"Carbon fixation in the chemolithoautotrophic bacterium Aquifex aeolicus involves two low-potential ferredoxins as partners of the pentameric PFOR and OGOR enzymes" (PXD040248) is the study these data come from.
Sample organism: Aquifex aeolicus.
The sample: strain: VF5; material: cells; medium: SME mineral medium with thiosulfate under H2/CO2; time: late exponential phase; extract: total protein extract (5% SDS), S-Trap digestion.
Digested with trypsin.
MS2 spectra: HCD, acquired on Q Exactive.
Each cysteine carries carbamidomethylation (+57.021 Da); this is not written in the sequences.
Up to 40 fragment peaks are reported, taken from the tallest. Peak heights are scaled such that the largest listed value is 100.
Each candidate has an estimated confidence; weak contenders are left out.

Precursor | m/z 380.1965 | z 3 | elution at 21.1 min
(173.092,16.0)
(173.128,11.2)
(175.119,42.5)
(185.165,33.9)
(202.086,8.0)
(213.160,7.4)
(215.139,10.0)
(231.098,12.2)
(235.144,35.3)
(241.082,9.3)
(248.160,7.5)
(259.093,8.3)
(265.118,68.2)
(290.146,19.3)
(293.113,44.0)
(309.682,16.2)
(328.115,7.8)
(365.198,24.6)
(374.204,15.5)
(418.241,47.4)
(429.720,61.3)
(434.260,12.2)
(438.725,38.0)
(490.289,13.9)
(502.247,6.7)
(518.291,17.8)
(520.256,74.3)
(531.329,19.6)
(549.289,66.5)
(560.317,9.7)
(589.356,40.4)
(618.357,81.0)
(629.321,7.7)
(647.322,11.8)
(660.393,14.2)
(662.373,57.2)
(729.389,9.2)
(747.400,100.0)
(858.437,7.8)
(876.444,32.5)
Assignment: VYEESIKDR (confidence 99%)
PTMs: none | Chemical formula: C49H79N13O18 | Calculated monoisotopic mass: 1137.5666 Da | Share of listed intensity explained: 68% | Bond coverage: 8 of 8 | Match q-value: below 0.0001 | Protein match: Propionate--CoA ligase (acs, O67872) | Residues whose order the peaks leave open: none
Peaks accounted for: y1 (175.12), y2 (290.15), y3 (418.24), y4 (531.33), y5 (618.36), y5++ (309.68), y6 (747.40), y6++ (374.20), y7 (876.44), y7++ (438.73), y8++ (520.26), y6-H2O (729.39), y6-H2O++ (365.20), y7-H2O (858.44), y7-H2O++ (429.72), a2 (235.14), internal EE-CO (231.10), internal EE-H2O (241.08), internal EE (259.09), internal YE-CO (265.12), internal YE (293.11)